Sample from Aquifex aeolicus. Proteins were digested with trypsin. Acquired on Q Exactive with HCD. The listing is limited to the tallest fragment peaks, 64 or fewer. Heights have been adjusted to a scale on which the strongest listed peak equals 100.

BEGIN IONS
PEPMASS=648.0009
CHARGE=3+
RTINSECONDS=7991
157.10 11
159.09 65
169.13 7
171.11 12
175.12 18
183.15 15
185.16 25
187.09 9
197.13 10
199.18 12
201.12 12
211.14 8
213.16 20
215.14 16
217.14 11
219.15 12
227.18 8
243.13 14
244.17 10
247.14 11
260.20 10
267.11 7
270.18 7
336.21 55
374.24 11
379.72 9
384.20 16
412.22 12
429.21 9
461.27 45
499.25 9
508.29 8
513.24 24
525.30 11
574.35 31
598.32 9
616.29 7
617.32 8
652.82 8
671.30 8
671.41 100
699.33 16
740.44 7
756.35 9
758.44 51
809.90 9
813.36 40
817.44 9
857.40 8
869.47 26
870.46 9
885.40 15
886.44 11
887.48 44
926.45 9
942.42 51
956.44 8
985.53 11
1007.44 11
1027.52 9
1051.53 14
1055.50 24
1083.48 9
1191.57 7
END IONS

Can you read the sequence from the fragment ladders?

Precursor at m/z 648.0009 and 3+, hence neutral mass 1940.981 Da.

The y series goes from the C-terminus, and its starting value is water plus a proton (19.018):
y2 260.20: +241.18 = tentatively K + L/I, order unknown
y3 374.24: +114.04 = N
y4 461.27: +87.03 = S
y5 574.35: +113.08 = L/I
y6 671.41: +97.06 = P
y7 758.44: +87.03 = S
y8 887.48: +129.04 = E
Delta mass, final y ion to intact peptide (MH+): 1054.51 = a stretch that the mass alone does not identify

For the b series, read from the N-terminus and start from a proton (1.007):
b2 247.14: +246.13 = tentatively F + V, order unknown
b3 384.20: +137.06 = H
b4 513.24: +129.04 = E
b5 699.33: +186.09 = W
b6 885.40: +186.07 = W
b7 942.42: +57.02 = G
b8 1055.50: +113.08 = L/I

That gives [gap 246.13]HEWWGLESPLSN[gap 241.18]; these steps do not settle the rest. Mass does not tell L from I, so L stands for either.

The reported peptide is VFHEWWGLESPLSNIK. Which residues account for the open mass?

246.13: VF, 246.137 by calculation
241.18: IK, 241.179 by calculation
Peptide mass: 1940.978 Da (calculated).

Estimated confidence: very strong
Peak labels: {"159.09": "Imm-W", "171.11": "internal GL", "183.15": "internal PL-CO", "201.12": "internal LS", "211.14": "internal PL", "215.14": "internal LE-CO", "219.15": "a(2)", "243.13": "internal LE", "247.14": "b(2)", "260.20": "y(2)", "267.11": "internal HE", "336.21": "y(6)++", "374.24": "y(3)", "379.72": "y(7)++", "384.20": "b(3)", "412.22": "internal PLSN", "461.27": "y(4)", "513.24": "b(4)", "525.30": "internal PLSNI", "574.35": "y(5)", "671.41": "y(6)", "699.33": "b(5)", "740.44": "y(7)-H2O", "758.44": "y(7)", "869.47": "y(8)-H2O", "870.46": "y(8)-NH3", "885.40": "b(6)", "887.48": "y(8)", "942.42": "b(7)", "1055.50": "b(8)"}